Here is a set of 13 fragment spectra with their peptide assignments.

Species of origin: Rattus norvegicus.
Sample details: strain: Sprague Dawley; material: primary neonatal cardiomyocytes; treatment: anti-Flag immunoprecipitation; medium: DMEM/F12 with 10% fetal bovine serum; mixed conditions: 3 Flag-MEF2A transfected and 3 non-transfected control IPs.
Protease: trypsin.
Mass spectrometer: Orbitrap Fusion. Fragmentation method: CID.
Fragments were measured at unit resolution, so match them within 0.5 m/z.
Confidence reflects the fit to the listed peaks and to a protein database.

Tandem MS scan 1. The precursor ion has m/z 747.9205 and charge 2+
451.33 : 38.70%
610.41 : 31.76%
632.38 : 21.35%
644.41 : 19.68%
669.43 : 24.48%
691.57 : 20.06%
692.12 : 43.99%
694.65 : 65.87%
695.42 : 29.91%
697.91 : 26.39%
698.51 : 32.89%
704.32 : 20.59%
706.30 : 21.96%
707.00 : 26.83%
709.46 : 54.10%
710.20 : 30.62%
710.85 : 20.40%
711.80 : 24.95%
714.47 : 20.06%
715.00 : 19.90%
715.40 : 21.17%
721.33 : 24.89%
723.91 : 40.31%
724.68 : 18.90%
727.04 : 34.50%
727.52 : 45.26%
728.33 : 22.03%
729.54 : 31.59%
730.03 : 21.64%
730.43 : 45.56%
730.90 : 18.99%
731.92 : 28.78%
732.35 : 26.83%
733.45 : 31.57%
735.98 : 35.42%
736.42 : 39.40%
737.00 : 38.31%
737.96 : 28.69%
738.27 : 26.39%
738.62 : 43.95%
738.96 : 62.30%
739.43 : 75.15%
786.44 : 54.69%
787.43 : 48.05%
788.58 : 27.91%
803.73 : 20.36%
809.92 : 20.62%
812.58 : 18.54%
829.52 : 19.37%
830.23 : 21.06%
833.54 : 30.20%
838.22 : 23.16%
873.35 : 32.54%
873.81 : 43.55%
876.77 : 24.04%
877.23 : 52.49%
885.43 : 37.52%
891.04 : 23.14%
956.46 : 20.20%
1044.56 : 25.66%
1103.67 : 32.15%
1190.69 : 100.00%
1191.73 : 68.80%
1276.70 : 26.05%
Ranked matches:
  [+304.2054]-SFAVGMFK[+304.2054] [0.98]
Precursor mass error: -17.5 ppm | Backbone bonds with an ion: 6 of 7 | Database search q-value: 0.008
Annotated peaks:
451.33	y1
729.54	y3
786.44	y4
885.43	y5
956.46	y6
1103.67	y7
610.41	b3
709.46	b4
1044.56	b7
738.96	precursor-H2O(2+)

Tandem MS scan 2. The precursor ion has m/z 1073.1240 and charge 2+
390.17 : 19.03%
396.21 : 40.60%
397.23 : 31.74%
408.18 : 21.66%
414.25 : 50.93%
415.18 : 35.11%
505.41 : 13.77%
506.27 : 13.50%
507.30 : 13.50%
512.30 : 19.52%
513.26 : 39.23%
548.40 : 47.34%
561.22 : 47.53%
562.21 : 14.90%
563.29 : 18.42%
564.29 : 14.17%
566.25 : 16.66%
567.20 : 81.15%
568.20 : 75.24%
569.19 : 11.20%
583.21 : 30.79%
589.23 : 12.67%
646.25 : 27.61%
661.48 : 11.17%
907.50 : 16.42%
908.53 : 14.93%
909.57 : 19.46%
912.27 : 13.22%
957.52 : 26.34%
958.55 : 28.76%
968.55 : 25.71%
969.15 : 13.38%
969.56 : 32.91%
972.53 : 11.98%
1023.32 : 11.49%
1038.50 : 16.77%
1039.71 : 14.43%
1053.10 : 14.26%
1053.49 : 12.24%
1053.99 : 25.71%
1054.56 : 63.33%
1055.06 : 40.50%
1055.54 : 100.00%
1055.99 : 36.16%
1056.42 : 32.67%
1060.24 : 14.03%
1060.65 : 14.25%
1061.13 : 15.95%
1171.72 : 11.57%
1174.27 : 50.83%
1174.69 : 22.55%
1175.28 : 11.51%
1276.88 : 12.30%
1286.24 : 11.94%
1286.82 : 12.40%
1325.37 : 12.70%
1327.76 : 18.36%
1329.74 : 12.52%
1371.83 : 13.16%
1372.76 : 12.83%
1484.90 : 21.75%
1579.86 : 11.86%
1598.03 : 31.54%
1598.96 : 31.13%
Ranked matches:
  [+304.2054]-LSAFGEYVAEILPK[+304.2054] [0.90]
Precursor mass error: -0.4 ppm | Backbone bonds with an ion: 6 of 13 | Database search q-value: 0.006
Annotated peaks:
661.48	y3
505.41	b2
909.57	b6
1171.72	b8
1371.83	b10
1484.90	b11
1598.03	b12
957.52	y6-NH3
1054.56	b7-H2O
1579.86	b12-H2O
390.17	a1
548.40	y2 or a3
1372.76	b10 isotope
1598.96	b12 isotope

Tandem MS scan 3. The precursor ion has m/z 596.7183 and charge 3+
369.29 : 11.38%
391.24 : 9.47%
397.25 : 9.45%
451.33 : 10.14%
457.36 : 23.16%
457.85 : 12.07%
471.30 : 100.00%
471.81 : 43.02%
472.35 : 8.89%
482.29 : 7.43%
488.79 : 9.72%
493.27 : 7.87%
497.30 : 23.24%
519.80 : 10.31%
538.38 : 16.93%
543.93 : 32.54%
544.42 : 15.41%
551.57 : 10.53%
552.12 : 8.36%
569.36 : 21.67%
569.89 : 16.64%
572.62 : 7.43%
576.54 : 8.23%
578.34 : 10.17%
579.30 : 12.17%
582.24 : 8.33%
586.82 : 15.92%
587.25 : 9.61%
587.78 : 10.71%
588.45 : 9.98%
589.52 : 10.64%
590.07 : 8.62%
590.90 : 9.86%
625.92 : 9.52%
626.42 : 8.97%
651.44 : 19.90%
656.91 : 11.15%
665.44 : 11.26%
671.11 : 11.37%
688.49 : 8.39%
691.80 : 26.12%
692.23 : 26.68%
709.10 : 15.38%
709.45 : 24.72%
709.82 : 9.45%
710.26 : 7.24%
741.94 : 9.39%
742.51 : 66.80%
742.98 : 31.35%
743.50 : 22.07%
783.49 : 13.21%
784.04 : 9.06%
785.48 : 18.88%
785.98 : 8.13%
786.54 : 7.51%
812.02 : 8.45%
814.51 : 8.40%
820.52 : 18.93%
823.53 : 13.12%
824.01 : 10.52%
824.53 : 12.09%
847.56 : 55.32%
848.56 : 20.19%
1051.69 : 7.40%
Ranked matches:
  [+304.2054]-K[+304.2054]GFPVLSK[+304.2054] [0.99]
Precursor mass error: -5.9 ppm | Backbone bonds with an ion: 6 of 7 | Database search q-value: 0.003
Annotated peaks:
451.33	y1
538.38	y2
651.44	y3
847.56	y5
1051.69	y7
369.29	b1(2+)
471.30	b3(2+)
519.80	b4(2+)
569.36	b5(2+)
625.92	b6(2+)
709.45	a1
590.90	precursor-H2O(3+)
848.56	y5 isotope

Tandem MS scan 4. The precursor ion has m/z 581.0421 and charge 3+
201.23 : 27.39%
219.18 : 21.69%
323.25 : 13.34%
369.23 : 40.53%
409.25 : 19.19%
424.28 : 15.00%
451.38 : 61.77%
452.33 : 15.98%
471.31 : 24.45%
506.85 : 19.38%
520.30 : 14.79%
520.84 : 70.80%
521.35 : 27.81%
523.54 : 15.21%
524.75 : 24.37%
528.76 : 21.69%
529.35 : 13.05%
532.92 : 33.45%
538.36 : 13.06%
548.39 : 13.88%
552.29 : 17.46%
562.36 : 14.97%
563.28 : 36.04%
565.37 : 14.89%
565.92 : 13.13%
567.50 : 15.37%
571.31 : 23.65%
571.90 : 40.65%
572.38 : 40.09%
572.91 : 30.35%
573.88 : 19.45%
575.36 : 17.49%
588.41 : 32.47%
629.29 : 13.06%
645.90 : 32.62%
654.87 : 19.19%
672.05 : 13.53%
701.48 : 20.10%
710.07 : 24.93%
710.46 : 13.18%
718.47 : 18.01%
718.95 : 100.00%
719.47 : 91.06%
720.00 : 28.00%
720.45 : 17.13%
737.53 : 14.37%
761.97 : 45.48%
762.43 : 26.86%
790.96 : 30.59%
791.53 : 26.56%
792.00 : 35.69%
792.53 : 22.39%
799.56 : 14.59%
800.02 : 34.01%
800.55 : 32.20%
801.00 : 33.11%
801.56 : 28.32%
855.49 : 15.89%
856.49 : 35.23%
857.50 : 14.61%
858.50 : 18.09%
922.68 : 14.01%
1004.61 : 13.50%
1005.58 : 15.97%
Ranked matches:
  [+304.2054]-K[+304.2054]GFVLHK[+304.2054] [0.90]
Precursor mass error: -7.7 ppm | Backbone bonds with an ion: 5 of 6 | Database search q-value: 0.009
Annotated peaks:
451.38	y1
588.41	y2
701.48	y3
800.55	y4
1004.61	y6
737.53	b1
369.23	b1(2+)
471.31	b3(2+)
520.84	b4(2+)
645.90	b6(2+)
575.36	precursor-H2O(3+)
452.33	y1 isotope

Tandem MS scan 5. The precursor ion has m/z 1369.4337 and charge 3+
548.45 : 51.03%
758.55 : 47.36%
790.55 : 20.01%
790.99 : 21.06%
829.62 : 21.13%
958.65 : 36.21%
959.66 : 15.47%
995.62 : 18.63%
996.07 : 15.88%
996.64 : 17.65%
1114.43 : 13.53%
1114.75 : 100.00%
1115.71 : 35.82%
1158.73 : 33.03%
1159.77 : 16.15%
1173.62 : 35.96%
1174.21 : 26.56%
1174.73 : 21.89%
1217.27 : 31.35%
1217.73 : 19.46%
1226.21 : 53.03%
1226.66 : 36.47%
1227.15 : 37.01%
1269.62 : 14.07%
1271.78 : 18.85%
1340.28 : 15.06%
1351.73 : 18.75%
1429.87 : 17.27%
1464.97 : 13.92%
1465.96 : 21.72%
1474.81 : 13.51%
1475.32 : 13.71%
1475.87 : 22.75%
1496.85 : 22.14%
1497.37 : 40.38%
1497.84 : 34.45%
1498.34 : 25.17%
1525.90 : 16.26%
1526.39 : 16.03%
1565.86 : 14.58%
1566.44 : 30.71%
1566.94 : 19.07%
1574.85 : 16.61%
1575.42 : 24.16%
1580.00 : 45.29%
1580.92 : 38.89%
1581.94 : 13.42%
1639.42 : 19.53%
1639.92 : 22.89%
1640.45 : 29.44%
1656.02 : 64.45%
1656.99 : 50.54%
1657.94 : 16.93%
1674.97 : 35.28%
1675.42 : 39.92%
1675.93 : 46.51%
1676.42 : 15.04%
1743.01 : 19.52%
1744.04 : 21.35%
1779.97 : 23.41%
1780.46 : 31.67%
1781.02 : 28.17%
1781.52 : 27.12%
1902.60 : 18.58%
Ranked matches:
  [+304.2054]-K[+304.2054]YTLPPGVDPTLVSSSLSPEGTLTVEAPLPK[+304.2054] [0.90]
Precursor mass error: -13.1 ppm | Backbone bonds with an ion: 13 of 30 | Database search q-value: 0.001
Annotated peaks:
548.45	y2
758.55	y4
829.62	y5
958.65	y6
1158.73	y8
1271.78	y9
1429.87	y11
1656.02	y13
1743.01	y14
1496.85	y27(2+)
1114.75	b4
1464.97	b8
1580.00	b9
790.55	b9(2+)
995.62	b13(2+)
1226.21	b18(2+)
1475.32	b23(2+)
1574.85	b25(2+)
1639.42	b26(2+)
1675.42	b27(2+)
1780.46	b29(2+)
1217.27	b18-H2O(2+)
1465.96	b23-H2O(2+)
1565.86	b25-H2O(2+)
959.66	y6 isotope
1115.71	b4 isotope
1159.77	y8 isotope
1580.92	b9 isotope
1656.99	y13 isotope
1744.04	y14 isotope

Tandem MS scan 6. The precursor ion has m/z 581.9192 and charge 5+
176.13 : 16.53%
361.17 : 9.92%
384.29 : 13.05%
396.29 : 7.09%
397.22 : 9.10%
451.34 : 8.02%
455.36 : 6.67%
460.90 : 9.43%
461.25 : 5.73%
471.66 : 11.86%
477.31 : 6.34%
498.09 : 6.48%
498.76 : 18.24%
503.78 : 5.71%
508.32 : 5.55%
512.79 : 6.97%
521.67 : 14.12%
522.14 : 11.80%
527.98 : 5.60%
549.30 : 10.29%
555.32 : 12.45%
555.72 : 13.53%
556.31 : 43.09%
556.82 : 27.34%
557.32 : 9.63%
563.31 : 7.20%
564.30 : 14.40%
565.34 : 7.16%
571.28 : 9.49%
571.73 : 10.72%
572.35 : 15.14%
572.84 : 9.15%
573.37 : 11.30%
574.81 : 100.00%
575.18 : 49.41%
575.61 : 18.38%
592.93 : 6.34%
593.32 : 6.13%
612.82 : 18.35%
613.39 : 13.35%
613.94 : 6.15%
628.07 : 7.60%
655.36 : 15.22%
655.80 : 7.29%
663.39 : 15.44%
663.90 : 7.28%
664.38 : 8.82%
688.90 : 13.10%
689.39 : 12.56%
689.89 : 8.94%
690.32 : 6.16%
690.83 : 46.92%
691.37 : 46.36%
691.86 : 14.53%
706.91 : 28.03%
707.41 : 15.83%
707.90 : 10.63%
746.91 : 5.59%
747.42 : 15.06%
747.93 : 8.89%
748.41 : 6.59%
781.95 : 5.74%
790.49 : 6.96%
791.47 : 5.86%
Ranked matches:
  [+304.2054]-AADHVEDLPGALSTLSDLHAHK[+304.2054] [0.99]
Precursor mass error: +1.4 ppm | Backbone bonds with an ion: 6 of 21 | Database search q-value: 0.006
Annotated peaks:
451.34	y1
556.31	y7(2+)
663.39	y9(2+)
706.91	y10(2+)
655.36	b10(2+)
690.83	b11(2+)
747.42	b12(2+)

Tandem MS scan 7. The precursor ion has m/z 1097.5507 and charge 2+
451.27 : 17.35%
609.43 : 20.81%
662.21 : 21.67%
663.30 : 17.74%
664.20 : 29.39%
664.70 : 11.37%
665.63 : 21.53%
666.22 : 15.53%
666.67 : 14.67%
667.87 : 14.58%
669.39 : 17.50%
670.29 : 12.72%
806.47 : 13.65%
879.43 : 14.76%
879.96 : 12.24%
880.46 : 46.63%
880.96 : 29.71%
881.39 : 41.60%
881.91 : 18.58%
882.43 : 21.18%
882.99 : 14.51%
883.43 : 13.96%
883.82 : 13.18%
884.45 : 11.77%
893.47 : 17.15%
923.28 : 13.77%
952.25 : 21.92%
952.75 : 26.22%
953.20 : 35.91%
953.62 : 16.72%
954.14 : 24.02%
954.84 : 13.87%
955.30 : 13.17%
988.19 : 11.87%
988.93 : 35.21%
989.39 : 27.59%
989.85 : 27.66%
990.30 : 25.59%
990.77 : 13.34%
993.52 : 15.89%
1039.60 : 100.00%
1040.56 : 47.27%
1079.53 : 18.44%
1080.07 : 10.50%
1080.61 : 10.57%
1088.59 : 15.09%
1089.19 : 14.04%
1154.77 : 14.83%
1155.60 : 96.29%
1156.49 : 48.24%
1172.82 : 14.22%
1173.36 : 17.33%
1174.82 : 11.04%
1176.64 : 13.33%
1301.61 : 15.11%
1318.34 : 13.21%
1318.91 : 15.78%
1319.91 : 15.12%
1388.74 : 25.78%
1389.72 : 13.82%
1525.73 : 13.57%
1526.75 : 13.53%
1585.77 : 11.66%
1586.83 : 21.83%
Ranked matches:
  [+42.0106]-SAIQNLHSFDPFADASK[+304.2054] [0.90]
Precursor mass error: -6.4 ppm | Backbone bonds with an ion: 7 of 16 | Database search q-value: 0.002
Annotated peaks:
451.27	y1
609.43	y3
1039.60	y7
1154.77	y8
1301.61	y9
1388.74	y10
1525.73	y11
669.39	b6
806.47	b7
893.47	b8
1155.60	b10
1585.77	b14
1088.59	precursor-H2O(2+)
1156.49	b10 isotope
1389.72	y10 isotope
1526.75	y11 isotope

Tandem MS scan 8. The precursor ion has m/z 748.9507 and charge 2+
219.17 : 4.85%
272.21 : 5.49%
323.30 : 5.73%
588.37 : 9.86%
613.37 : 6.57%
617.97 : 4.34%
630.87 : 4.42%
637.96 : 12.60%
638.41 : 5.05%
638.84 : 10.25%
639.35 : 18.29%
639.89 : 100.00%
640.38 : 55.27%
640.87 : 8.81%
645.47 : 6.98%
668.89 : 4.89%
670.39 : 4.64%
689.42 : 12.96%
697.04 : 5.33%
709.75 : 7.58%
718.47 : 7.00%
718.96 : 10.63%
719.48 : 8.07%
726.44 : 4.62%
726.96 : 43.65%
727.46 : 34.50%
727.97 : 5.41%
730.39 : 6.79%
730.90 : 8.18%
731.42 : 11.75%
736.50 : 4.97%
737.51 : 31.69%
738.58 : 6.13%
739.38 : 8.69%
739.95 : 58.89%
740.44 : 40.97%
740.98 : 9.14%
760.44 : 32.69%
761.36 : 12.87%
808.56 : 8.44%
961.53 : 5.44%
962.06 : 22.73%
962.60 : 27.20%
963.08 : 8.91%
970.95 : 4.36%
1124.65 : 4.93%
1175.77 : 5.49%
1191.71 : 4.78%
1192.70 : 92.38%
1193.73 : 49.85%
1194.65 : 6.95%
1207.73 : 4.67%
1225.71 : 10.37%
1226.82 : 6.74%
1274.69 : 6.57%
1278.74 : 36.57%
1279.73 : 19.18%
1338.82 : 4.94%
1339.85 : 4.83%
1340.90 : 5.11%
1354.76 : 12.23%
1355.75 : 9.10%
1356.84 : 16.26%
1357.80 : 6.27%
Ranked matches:
  [+304.2054]-K[+304.2054]ATGSATPR [0.98]
Precursor mass error: -4.2 ppm | Backbone bonds with an ion: 5 of 8 | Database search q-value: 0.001
Annotated peaks:
272.21	y2
588.37	y6
689.42	y7
760.44	y8
737.51	b1
808.56	b2
1124.65	b6
1225.71	b7
613.37	b7(2+)
1207.73	b7-H2O
739.95	precursor-H2O(2+)
738.58	b1 isotope
761.36	y8 isotope
1226.82	b7 isotope

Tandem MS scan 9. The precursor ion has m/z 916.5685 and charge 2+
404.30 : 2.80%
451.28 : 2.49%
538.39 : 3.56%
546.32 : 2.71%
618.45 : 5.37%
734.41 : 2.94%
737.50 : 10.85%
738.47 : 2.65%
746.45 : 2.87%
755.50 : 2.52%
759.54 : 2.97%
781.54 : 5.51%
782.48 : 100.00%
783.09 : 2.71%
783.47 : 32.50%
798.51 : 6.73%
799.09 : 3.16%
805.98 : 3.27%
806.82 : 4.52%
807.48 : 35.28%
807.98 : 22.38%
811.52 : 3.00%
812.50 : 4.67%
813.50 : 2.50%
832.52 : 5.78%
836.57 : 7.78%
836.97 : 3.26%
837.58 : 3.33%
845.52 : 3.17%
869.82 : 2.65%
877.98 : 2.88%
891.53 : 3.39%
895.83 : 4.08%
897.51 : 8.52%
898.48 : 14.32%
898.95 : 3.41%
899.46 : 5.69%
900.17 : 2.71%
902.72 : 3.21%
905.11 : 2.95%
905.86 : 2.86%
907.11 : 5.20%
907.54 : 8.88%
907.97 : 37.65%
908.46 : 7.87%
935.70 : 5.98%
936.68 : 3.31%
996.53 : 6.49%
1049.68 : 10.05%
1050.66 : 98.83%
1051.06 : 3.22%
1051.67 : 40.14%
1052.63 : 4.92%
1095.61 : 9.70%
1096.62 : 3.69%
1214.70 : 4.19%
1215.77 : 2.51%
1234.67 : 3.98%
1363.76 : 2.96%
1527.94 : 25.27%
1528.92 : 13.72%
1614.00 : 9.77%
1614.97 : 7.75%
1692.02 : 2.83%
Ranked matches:
  [+304.2054]-K[+304.2054]VVDPFSK[+304.2054] [0.98]
Precursor mass error: -6.1 ppm | Backbone bonds with an ion: 6 of 7 | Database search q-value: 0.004
Annotated peaks:
451.28	y1
538.39	y2
782.48	y4
897.51	y5
996.53	y6
1095.61	y7
737.50	b1
836.57	b2
935.70	b3
1050.66	b4
1363.76	b7-H2O
907.97	precursor-H2O(2+)
738.47	b1 isotope
936.68	b3 isotope
1096.62	y7 isotope

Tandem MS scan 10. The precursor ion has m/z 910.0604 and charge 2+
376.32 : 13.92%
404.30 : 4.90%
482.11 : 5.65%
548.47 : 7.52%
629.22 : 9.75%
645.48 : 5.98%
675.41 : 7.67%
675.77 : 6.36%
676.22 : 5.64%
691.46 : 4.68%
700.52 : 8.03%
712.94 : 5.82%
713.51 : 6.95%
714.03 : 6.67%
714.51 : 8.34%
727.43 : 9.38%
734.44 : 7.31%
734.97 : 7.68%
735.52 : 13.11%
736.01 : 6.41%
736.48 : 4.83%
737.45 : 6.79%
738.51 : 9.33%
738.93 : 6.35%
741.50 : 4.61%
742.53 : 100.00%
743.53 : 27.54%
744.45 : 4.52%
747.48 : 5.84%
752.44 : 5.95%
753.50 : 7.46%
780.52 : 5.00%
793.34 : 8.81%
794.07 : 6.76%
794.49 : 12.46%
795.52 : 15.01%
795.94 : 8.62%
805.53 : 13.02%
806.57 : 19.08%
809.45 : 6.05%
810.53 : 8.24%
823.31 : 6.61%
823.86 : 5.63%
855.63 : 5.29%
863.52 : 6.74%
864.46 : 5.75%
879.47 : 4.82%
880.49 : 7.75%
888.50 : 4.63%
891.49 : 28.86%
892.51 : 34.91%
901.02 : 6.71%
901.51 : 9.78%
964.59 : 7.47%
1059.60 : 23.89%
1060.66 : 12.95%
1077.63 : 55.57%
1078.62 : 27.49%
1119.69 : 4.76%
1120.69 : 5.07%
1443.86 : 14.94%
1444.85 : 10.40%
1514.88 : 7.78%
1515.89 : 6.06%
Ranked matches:
  [+304.2054]-APQVYTIPPPK[+304.2054] [0.99]
Precursor mass error: +10.9 ppm | Backbone bonds with an ion: 7 of 10 | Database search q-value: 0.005
Annotated peaks:
548.47	y2
645.48	y3
742.53	y4
855.63	y5
1119.69	y7
1443.86	y10
376.32	b1
700.52	b4
863.52	b5
964.59	b6
1077.63	b7
713.51	y10-H2O(2+)
1059.60	b7-H2O
743.53	y4 isotope
1078.62	b7 isotope
1444.85	y10 isotope

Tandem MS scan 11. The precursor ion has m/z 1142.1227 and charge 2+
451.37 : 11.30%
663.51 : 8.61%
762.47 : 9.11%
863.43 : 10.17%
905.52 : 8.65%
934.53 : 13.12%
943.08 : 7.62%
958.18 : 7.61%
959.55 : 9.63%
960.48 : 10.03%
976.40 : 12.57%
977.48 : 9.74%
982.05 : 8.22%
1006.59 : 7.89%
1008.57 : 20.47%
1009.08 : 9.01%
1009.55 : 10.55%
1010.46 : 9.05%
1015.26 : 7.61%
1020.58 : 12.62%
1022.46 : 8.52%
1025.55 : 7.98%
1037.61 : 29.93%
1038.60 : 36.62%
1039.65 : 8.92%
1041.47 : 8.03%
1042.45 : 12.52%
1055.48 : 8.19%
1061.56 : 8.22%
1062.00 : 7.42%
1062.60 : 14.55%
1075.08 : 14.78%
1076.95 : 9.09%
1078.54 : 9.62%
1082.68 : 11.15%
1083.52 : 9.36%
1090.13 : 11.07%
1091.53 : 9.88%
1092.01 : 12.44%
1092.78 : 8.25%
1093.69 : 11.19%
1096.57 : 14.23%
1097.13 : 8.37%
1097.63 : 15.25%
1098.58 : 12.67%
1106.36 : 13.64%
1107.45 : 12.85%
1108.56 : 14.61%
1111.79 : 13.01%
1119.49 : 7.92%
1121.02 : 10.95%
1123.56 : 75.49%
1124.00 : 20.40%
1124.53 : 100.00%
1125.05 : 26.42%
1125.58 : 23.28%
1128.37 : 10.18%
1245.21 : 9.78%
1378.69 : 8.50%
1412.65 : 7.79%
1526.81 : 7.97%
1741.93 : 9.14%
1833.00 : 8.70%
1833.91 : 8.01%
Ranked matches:
  [+304.2054]-NLTEEMAGLDEIIVK[+304.2054] [0.90]
Precursor mass error: -15.1 ppm | Backbone bonds with an ion: 7 of 14 | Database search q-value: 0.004
Annotated peaks:
451.37	y1
663.51	y3
905.52	y5
1020.58	y6
762.47	b4
1022.46	b6
1093.69	b7
1378.69	b10
1833.00	b14
863.43	a5
1833.91	b14 isotope

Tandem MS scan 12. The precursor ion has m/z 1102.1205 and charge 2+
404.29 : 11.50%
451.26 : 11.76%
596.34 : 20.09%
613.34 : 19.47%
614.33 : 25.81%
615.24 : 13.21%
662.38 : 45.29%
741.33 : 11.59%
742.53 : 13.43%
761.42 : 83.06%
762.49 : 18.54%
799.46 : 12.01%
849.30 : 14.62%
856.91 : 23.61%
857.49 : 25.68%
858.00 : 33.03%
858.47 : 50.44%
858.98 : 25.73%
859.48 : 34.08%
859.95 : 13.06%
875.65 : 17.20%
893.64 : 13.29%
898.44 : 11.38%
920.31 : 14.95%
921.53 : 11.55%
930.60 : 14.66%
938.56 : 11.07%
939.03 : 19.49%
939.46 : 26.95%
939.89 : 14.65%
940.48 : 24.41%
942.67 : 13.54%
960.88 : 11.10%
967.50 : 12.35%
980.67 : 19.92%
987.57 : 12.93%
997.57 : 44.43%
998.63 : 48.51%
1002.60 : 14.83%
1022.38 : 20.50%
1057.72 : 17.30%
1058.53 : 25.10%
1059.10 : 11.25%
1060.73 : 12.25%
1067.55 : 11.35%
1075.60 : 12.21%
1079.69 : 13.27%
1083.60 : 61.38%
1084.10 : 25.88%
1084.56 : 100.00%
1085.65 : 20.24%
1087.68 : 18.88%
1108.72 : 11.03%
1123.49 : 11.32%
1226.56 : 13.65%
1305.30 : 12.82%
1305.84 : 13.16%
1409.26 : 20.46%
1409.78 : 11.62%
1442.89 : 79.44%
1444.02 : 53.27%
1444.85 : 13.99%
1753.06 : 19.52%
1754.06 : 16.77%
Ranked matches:
  [+304.2054]-VEEVPELPLVVEDK[+304.2054] [0.98]
Precursor mass error: -15.6 ppm | Backbone bonds with an ion: 8 of 13 | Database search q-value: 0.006
Annotated peaks:
451.26	y1
893.64	y5
1442.89	y10
404.29	b1
662.38	b3
761.42	b4
858.47	b5
987.57	b6
1409.78	b10
1753.06	b13
762.49	b4 isotope
1444.02	y10 isotope
1754.06	b13 isotope

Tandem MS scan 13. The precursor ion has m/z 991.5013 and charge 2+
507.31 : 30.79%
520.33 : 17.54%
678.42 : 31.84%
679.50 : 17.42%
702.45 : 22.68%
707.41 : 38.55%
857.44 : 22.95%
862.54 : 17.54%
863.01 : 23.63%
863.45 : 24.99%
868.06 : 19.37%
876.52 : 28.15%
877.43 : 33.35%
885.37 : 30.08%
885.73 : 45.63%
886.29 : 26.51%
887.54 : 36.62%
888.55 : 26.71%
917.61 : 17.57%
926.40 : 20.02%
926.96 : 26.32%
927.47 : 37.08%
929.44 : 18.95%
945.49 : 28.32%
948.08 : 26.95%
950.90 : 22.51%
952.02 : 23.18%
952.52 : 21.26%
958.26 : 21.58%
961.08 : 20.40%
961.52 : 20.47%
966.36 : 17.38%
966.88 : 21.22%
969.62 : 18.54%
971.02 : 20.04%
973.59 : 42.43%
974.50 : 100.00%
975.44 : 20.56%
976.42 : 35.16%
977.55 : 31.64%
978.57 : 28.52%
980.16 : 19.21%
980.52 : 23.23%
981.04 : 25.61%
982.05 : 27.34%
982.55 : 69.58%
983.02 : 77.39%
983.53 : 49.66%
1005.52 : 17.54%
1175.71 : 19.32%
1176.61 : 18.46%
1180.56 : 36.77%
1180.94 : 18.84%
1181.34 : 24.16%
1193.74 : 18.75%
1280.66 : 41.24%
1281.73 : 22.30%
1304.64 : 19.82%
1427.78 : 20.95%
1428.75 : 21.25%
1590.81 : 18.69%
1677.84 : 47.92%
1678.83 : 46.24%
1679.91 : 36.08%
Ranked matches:
  [+304.2054]-SYFSSEGIEYNIIR [0.99]
Precursor mass error: -11.1 ppm | Backbone bonds with an ion: 7 of 13 | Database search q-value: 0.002
Annotated peaks:
678.42	y5
1193.74	y10
1280.66	y11
1427.78	y12
1590.81	y13
702.45	b3
876.52	b5
1005.52	b6
1304.64	b9
1175.71	b8 or y10-H2O
982.55	precursor-H2O(2+)
679.50	y5 isotope
1281.73	y11 isotope
1428.75	y12 isotope